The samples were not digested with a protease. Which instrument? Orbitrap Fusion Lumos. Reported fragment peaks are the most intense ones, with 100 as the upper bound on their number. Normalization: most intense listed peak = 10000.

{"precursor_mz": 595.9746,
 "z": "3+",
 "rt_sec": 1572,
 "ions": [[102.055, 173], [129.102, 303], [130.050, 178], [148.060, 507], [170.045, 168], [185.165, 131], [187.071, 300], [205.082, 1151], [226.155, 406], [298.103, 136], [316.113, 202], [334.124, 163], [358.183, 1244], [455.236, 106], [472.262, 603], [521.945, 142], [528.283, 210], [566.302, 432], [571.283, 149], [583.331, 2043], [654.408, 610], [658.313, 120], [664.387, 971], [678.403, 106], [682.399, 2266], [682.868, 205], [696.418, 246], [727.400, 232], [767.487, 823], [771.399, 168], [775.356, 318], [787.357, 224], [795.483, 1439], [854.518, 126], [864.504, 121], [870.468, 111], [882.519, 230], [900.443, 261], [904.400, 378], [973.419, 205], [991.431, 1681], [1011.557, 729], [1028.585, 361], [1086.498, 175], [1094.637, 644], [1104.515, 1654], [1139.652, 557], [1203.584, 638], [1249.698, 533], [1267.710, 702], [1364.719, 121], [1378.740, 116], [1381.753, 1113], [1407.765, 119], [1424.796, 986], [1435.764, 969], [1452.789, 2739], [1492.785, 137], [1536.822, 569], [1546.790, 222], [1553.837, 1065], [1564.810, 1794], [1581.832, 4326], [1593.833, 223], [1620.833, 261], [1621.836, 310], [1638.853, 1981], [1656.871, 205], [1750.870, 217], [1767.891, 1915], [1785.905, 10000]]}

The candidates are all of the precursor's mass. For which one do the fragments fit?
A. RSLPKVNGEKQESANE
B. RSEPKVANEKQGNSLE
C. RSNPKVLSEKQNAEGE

Answer: C
Matches (b and y ions) = 5 for A, 2 for B and 21 for C.

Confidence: 99%
Fragment matches: immonium E (102.055) | y1-H2O (130.050) | y1 (148.060) | y2-H2O (187.071) | y2 (205.082) | int. PK (226.155) | y3-H2O (316.113) | y3 (334.124) | b3 (358.183) | b4 (455.236) | b5-NH3 (566.302) | b5 (583.331) | a6 (654.408) | b6-H2O (664.387) | b6 (682.399) | b12-NH3++ (682.868) | a7 (767.487) | y7 (775.356) | b7 (795.483) | a8 (854.518) | b8-H2O (864.504) | b8 (882.519) | y8 (904.400) | y9-H2O (973.419) | y9 (991.431) | b9 (1011.557) | y10-H2O (1086.498) | y10 (1104.515) | b10 (1139.652) | y11 (1203.584) | b11-H2O (1249.698) | b11 (1267.710) | b12-NH3 (1364.719) | b12 (1381.753) | a13 (1424.796) | b13-NH3 (1435.764) | b13 (1452.789) | a14 (1553.837) | b14-NH3 (1564.810) | b14 (1581.832) | b15-H2O (1620.833) | b15-NH3 (1621.836) | b15 (1638.853) | precursor (1785.905)